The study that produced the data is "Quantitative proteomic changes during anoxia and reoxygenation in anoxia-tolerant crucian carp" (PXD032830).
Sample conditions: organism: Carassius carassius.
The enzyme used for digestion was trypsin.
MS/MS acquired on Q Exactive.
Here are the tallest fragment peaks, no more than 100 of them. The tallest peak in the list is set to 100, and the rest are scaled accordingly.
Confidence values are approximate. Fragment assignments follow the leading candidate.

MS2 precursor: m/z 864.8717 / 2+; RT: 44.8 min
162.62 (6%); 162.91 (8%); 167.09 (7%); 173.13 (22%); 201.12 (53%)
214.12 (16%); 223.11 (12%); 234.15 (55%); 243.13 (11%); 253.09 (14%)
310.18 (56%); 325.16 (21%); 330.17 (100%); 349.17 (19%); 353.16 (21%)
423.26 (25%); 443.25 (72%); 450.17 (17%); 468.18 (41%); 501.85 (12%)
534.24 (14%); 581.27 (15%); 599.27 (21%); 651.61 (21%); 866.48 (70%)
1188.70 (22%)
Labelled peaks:
234.15,y2
330.17,int(LES)
349.17,y3
353.16,b4
450.17,b5-H2O
468.18,b5
581.27,b6
599.27,y5
Rank 1: TGGHDLESGEFSYDSK
Estimated confidence: 90%
Lower-ranked matches: nothing close
Modifications: none | Precursor mass error: +0.8 ppm | Matched intensity: 38% | Bond coverage: 6 of 15 | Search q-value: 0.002 | Observed mass: 1727.729 Da | Cleavage: one end was not made by the enzyme